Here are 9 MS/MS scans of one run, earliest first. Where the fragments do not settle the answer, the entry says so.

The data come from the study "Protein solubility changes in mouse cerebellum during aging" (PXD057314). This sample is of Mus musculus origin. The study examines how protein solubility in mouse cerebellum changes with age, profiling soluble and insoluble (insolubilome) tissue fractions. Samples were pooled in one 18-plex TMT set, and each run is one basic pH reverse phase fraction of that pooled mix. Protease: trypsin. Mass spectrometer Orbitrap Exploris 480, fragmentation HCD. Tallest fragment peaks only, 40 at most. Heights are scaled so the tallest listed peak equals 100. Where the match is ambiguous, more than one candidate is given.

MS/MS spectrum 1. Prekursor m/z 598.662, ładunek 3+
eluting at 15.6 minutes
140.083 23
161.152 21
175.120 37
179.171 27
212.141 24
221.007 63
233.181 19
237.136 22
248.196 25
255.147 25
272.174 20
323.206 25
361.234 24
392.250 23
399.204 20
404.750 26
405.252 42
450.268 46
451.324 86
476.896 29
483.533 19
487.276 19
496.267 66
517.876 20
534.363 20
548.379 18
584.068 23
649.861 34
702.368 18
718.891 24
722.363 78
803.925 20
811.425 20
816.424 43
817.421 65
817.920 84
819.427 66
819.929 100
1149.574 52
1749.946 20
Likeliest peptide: (+304.21)-SPRPGSSVPEHSPR (99%)
Molecular formula: C70[13C]7H125N23[15N]2O24; Monoisotopic mass: 1792.9505 Da; From protein: Serine/threonine-protein kinase ULK1 (Ulk1, O70405); Observed mass: 1792.964 Da
Annotated peaks:
y1	175.120
y2	272.174
y4	496.267
y6	722.363
y11	1149.574
b1	392.250
b3^2+	323.206
b7^2+	487.276
b10^2+	649.861
y2-NH3	255.147

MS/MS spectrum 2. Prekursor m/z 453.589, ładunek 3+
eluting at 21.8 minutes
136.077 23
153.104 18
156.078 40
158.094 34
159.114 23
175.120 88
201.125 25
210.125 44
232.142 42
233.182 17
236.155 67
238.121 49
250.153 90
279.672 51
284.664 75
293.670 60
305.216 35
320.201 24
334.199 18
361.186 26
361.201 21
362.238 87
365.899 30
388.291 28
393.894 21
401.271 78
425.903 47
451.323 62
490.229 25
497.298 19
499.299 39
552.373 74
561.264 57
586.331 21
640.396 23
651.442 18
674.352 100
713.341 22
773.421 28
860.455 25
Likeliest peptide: (+304.21)-GHSVLAEEGR (99%)
Molecular formula: C51[13C]7H96N16[15N]2O19; Monoisotopic mass: 1357.7275 Da; From protein: Glutamate rich 3 (Erich3, F6QRE9); Observed mass: 1357.745 Da
Annotated peaks:
y1	175.120
y2	232.142
y3	361.186
y4	490.229
y5	561.264
y6	674.352
y7	773.421
y8	860.455
b1	362.238
b2	499.299
b2^2+	250.153
b3	586.331
b3^2+	293.670
y1-NH3	158.094
b3-H2O^2+	284.664
b4-H2O^2+	334.199
whole tag	305.216

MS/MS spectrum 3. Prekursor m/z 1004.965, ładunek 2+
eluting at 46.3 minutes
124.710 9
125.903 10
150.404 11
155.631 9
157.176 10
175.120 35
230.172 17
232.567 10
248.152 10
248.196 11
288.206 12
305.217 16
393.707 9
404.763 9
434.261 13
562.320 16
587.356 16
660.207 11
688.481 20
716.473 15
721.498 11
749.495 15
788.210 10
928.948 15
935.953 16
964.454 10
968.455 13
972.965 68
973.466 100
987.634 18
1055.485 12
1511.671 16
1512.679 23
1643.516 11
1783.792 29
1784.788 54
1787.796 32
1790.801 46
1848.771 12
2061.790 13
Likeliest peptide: (+304.21)-EQM(+15.99)MNSSMSSGSGSLR (45%) or (+304.21)-EQMM(+15.99)NSSMSSGSGSLR (45%)
From protein: Disks large homolog 3 (Dlg3, P70175); Observed mass: 2007.915 Da
Annotated peaks for the first candidate:
y1	175.120
y2	288.206
y10	968.455
y11	1055.485
b1	434.261
b2	562.320
y15-CH4SO	1511.671
prec-CH4SO^2+	972.965
whole tag	305.217
prec-CH4SO^2+ isotope	973.466
y15-CH4SO isotope	1512.679

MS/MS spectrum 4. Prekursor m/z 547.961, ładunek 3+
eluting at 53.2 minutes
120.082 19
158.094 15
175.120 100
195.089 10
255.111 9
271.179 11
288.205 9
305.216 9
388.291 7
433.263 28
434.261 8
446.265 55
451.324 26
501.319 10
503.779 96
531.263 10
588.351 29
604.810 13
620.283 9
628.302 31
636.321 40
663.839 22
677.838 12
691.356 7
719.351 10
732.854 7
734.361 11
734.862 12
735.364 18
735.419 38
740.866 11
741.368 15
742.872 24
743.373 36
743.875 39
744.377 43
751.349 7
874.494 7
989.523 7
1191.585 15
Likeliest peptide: (+304.21)-ESDDRFSNVIR (99%)
Molecular formula: C63[13C]7H113N19[15N]2O24; Monoisotopic mass: 1640.8443 Da; From protein: Protein furry homolog (Fry, E9Q8I9); Observed mass: 1640.861 Da
Annotated peaks:
y1	175.120
y2	288.205
y4	501.319
y5	588.351
y6	735.419
y7^2+	446.265
y8^2+	503.779
y10^2+	604.810
b1	434.261
b3	636.321
b4	751.349
b8^2+	628.302
b9^2+	677.838
y1-NH3	158.094
y2-NH3	271.179
y7-NH3	874.494
y8-NH3	989.523
y10-NH3	1191.585
imm F	120.082
whole tag	305.216

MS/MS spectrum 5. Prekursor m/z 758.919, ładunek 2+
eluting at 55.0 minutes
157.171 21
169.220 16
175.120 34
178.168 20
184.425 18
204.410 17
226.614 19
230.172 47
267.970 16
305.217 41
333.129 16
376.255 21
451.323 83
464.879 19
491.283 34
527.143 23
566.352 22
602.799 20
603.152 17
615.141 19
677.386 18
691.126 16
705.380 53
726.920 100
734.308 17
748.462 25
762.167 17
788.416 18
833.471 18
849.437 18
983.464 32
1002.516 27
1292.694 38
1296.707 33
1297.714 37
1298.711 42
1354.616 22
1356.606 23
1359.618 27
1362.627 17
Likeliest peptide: (+304.21)-ADVDM(+15.99)VDK(+304.21) (99%)
Molecular formula: C52[13C]14H111N11[15N]4O22S; Monoisotopic mass: 1515.8100 Da; From protein: Rabankyrin-5 (Ankfy1, Q810B6); Observed mass: 1515.823 Da
Annotated peaks:
y1	451.323
y2	566.352
b1	376.255
b2	491.283
b4	705.380
y4-CH4SO	748.462
b5-CH4SO	788.416
b7-CH4SO	1002.516
a4	677.386
prec-CH4SO^2+	726.920
whole tag	305.217

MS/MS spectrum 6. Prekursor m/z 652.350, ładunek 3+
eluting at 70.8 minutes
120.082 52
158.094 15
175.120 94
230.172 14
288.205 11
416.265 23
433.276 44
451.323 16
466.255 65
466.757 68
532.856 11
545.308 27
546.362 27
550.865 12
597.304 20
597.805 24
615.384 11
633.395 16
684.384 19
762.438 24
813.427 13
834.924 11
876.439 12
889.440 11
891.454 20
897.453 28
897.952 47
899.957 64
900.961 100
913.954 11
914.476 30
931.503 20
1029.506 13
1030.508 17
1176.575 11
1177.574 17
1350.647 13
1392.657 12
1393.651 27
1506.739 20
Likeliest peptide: (+304.21)-QLSEFDTEREQLR (99%)
Molecular formula: C77[13C]7H136N22[15N]2O29; Monoisotopic mass: 1954.0081 Da; From protein: Cortactin-binding protein 2 (Cttnbp2, B9EJA2); Observed mass: 1954.028 Da
Annotated peaks:
y1	175.120
y2	288.205
y3	416.265
y4	545.308
y7	931.503
y7^2+	466.255
y9^2+	597.304
b1	433.276
b2	546.362
b3	633.395
b4	762.438
y1-NH3	158.094
y5-NH3	684.384
y6-NH3	813.427
y7-NH3	914.476
y8-NH3	1029.506
y9-NH3	1176.575
y11-NH3	1392.657
b3-H2O	615.384
imm F	120.082
y7^2+ isotope	466.757
y9^2+ isotope	597.805

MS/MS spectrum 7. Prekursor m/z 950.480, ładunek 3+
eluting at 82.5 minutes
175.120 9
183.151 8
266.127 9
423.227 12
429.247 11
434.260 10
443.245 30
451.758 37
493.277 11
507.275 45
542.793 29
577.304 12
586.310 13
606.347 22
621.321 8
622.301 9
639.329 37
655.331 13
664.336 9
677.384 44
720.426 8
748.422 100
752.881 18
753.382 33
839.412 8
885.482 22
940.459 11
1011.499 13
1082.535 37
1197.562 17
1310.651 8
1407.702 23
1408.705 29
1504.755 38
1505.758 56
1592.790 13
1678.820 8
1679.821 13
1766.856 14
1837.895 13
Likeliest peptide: (+304.21)-ETAAAHQASSSPPIDAATAEPYGFR (99%)
Molecular formula: C118[13C]7H190N32[15N]2O42; Monoisotopic mass: 2848.3952 Da; From protein: Microtubule-associated protein 1B (Map1b, P14873); Observed mass: 2848.418 Da
Annotated peaks:
y1	175.120
y5	639.329
y7	839.412
y8	940.459
y9	1011.499
y10	1082.535
y11	1197.562
y12	1310.651
y13	1407.702
y14	1504.755
y14^2+	752.881
y16	1678.820
b1	434.260
b3	606.347
b4	677.384
b5	748.422
b6	885.482
b6^2+	443.245
b7^2+	507.275
b8^2+	542.793
b9^2+	586.310
y5-NH3	622.301
b9-H2O^2+	577.304
b11-H2O^2+	664.336
a5	720.426
int HQ	266.127
int PPID	423.227
y13 isotope	1408.705
y14 isotope	1505.758
y16 isotope	1679.821

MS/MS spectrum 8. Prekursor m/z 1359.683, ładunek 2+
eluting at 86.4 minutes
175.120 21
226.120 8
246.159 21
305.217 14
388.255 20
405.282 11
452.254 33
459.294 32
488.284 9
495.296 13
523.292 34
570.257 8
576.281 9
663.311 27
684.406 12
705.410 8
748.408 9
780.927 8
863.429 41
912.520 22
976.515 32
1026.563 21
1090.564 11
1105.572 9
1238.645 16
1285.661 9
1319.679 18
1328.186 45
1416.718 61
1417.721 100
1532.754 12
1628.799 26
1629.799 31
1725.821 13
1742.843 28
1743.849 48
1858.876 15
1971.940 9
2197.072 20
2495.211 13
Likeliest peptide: (+304.21)-M(+15.99)APQLDNPDSPQQISISNSEAR (99%)
Molecular formula: C106[13C]7H185N31[15N]2O42S; Monoisotopic mass: 2717.3251 Da; From protein: Laminin subunit alpha-2 (Lama2, Q60675); Observed mass: 2717.351 Da
Annotated peaks:
y1	175.120
y2	246.159
y5	576.281
y6	663.311
y8	863.429
y13	1416.718
y15	1628.799
b1	452.254
b2	523.292
b4	748.408
b6	976.515
b7	1090.564
b13	1742.843
b2-CH4SO	459.294
b4-CH4SO	684.406
b6-CH4SO	912.520
b7-CH4SO	1026.563
b9-CH4SO	1238.645
b13-NH3	1725.821
a2	495.296
int PQ	226.120
whole tag	305.217
y13 isotope	1417.721
y15 isotope	1629.799
b13 isotope	1743.849

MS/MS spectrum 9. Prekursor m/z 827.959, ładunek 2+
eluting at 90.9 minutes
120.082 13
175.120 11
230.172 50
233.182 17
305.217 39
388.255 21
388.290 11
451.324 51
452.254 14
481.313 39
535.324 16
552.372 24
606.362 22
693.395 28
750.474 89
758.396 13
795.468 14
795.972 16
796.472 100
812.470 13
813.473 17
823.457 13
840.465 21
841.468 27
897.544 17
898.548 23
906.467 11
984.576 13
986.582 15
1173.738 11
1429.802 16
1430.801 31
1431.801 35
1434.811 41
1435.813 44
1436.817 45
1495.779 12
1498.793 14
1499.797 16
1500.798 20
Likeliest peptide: (+304.21)-GFMFSQAMK(+304.21) (60%) or (+304.21)-M(+15.99)ATHLSHPQRR via the M+1 peak (10%) or anything else (30%)
Observed mass: 1653.903 Da
Annotated peaks for the first candidate:
y1	451.324
a2	481.313
imm F	120.082
whole tag	305.217